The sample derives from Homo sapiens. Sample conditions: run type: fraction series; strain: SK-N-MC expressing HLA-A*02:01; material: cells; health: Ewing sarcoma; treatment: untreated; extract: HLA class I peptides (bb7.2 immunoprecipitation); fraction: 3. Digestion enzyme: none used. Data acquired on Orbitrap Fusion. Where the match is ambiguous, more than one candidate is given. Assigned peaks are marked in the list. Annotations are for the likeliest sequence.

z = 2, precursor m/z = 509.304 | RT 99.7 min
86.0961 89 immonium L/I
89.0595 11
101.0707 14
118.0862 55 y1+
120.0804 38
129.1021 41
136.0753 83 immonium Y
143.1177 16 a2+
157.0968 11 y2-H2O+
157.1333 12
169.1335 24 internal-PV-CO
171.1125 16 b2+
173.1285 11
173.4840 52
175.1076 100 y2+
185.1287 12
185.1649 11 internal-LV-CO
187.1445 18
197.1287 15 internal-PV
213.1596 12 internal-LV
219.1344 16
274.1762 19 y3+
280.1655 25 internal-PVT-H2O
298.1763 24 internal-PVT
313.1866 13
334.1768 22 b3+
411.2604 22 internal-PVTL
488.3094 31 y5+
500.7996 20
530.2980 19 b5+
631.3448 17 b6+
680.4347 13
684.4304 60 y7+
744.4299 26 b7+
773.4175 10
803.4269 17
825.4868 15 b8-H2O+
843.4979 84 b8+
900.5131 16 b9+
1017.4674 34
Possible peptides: {"GLYPVTLVGV": 0.99}
Theoretical neutral mass: 1016.5906 Da
Matched intensity: 71%
Cleavages seen: 7 of 9
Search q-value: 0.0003
Taxon: Homo sapiens
Residues the ladder does not order: G1-L2, P4-V5